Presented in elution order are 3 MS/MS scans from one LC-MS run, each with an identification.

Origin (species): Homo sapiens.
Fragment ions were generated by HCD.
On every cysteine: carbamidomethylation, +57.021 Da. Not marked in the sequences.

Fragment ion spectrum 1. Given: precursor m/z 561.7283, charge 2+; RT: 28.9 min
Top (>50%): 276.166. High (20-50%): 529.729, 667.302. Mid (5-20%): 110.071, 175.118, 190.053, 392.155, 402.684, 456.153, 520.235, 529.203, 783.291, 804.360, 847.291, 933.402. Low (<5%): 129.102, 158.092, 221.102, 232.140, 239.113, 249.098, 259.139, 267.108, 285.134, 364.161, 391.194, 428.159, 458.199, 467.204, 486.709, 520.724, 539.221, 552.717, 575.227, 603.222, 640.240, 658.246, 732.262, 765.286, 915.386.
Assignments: {"y1+": 175.118, "y2+": 276.166, "y3+": 391.194, "y4+": 520.235, "y5+": 667.302, "y6+": 804.360, "y6++": 402.684, "y7+": 933.402, "y7++": 467.204, "b1+": 190.053, "b3+": 456.153, "b4+": 603.222, "b5+": 732.262, "b6+": 847.291, "y1-NH3+": 158.092, "y2-NH3+": 259.139, "y7-H2O+": 915.386, "y7-H2O++": 458.199, "b3-CH4SO+": 392.155, "b4-CH4SO+": 539.221, "b6-CH4SO+": 783.291, "a3+": 428.159, "a4+": 575.227, "p-CH4SO++": 529.729, "p-H2O++": 552.717, "internal EH-CO": 239.113, "internal EH-H2O": 249.098, "internal EH": 267.108, "internal HF": 285.134, "internal HFED": 529.203, "immonium H": 110.071}
Best hit: [+42.0106]-M[+15.9949]EHFEDTR
Conf.: 0.99
Could also be: none
Intensity explained: 93%
Measured neutral mass: 1121.442 Da
Residues the ladder does not order: none

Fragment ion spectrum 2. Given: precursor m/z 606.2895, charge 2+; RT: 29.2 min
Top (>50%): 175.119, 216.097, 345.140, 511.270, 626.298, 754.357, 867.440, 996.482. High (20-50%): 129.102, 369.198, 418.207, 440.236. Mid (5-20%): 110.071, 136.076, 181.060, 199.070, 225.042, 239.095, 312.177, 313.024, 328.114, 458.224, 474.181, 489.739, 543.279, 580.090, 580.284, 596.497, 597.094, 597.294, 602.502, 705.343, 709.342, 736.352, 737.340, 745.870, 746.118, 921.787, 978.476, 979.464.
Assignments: {"y1+": 175.119, "y2+": 312.177, "y3+": 369.198, "y4+": 440.236, "y5+": 511.270, "y6+": 626.298, "y7+": 754.357, "y8+": 867.440, "y9+": 996.482, "b2+": 216.097, "b3+": 345.140, "b4+": 458.224, "y7-H2O+": 736.352, "y9-H2O+": 978.476, "y9-NH3+": 979.464, "y9-H2O++": 489.739, "b2-NH3+": 199.070, "b3-NH3+": 328.114, "immonium H": 110.071}
Best hit: SQELQDAAGHR
Conf.: 0.99
Could also be: none
Intensity explained: 74%
Measured neutral mass: 1210.564 Da
Residues the ladder does not order: S1-Q2

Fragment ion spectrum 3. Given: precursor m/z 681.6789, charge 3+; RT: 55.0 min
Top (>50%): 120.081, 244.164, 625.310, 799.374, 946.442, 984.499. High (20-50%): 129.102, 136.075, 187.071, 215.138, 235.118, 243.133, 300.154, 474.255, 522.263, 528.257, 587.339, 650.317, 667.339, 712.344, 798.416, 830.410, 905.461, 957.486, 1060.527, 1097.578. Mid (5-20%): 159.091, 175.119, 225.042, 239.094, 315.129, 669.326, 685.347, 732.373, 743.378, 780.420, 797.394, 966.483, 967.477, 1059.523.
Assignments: {"y4+": 528.257, "y5+": 625.310, "y6+": 712.344, "y7+": 799.374, "y8+": 946.442, "y9+": 1059.523, "y17++": 957.486, "b6+": 685.347, "b9+": 984.499, "b10+": 1097.578, "b6-H2O+": 667.339, "b7-H2O+": 780.420, "b9-H2O+": 966.483, "b9-NH3+": 967.477, "internal GE": 187.071, "internal EL-CO": 215.138, "internal PH": 235.118, "internal EL": 243.133, "internal LGE": 300.154, "internal NEA": 315.129, "immonium F": 120.081}
Best hit: EKNEALLGELFSSPHLQM
Conf.: 0.90
Could also be: none
Intensity explained: 64%
Measured neutral mass: 2042.015 Da
Residues the ladder does not order: K2-L6, L7-E9, H15-M18